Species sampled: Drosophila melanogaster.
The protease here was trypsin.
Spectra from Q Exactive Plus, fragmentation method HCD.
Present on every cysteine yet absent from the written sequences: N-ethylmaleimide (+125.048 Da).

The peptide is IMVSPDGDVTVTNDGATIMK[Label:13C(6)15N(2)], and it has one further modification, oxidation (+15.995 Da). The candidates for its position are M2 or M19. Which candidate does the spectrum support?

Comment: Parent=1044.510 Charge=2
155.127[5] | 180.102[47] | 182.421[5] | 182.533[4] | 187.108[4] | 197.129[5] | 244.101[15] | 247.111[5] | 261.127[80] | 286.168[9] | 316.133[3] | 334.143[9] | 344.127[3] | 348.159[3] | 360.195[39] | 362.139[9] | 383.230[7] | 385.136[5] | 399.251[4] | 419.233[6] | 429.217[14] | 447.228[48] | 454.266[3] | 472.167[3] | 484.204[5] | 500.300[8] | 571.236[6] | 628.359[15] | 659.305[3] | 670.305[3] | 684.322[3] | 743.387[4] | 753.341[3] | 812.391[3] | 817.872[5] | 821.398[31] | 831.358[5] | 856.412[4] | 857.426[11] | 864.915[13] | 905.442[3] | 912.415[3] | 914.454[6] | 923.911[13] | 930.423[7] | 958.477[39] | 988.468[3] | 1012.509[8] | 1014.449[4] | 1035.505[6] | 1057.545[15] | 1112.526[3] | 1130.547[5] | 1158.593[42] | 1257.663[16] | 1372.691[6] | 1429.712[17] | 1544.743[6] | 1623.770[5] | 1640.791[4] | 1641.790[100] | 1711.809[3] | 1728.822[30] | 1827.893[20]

The modification is located at M2, i.e. IM[Oxidation]VSPDGDVTVTNDGATIMK[Label:13C(6)15N(2)]. b2 at 261.127, b4 at 447.228 and y16 at 1641.790 will fit M2 but will not fit M19.

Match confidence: high
Peak labels:
155.13: y1
286.17: y2
399.25: y3
500.30: y4
628.36: y6
743.39: y7
857.43: y8
958.48: y9
1057.55: y10
1158.59: y11
1257.66: y12
1372.69: y13
1429.71: y14
1544.74: y15
1641.79: y16
821.40: y16++
1728.82: y17
864.92: y17++
1827.89: y18
914.45: y18++
261.13: b2
360.20: b3
447.23: b4
659.31: b6
831.36: b8
930.42: b9
1130.55: b11
1623.77: y16-H2O
812.39: y16-H2O++
1711.81: y17-NH3
905.44: y18-H2O++
197.13: b2-CH4SO
383.23: b4-CH4SO
429.22: b4-H2O
912.42: b9-H2O
1112.53: b11-H2O
419.23: a4
1012.51: precursor-CH4SO++
1035.51: precursor-H2O++
187.11: int. VS
247.11: int. M[Oxidation]V
316.13: int. M[Oxidation]VS-H2O
334.14: int. M[Oxidation]VS
385.14: int. PDGD
484.20: int. PDGDV